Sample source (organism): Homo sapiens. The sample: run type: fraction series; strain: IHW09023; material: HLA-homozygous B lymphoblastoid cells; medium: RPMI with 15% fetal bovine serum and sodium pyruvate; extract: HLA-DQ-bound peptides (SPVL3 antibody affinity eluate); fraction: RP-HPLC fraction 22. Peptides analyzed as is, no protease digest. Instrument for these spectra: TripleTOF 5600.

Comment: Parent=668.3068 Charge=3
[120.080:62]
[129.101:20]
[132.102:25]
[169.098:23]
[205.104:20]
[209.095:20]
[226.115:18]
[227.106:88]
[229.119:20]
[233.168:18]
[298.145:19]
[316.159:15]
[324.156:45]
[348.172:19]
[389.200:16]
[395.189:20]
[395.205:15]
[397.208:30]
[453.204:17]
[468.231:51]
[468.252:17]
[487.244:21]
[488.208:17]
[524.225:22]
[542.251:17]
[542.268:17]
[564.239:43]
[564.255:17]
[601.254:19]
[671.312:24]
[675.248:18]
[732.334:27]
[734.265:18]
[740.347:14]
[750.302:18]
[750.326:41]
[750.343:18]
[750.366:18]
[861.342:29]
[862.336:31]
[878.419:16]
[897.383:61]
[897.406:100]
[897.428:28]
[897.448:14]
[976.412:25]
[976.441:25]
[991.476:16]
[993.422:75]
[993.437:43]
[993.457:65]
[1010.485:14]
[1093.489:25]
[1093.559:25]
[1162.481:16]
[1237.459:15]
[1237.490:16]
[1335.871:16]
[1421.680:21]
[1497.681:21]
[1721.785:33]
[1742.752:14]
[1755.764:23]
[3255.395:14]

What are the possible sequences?
EPEPEPAFIDEDKMDQL, 0.99

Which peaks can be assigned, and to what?
132.10 → y1
878.42 → y7
993.42 → y8
1421.68 → y12
227.11 → b2
453.20 → b4
750.33 → b7
897.41 → b8
1010.49 → b9
1497.68 → b13
488.21 → y4-H2O
861.34 → y7-NH3
976.41 → y8-NH3
209.10 → b2-H2O
564.24 → b5-H2O
732.33 → b7-H2O
740.35 → b13-H2O²⁺
298.15 → internal EPA
324.16 → internal PEP
395.19 → internal PEPA
542.27 → internal PEPAF
120.08 → imm F
862.34 → y7-NH3 iso1

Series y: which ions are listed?
y1, y7, y8 and y12.

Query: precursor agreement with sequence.
Computed m/z 668.3032, giving +5.4 ppm error.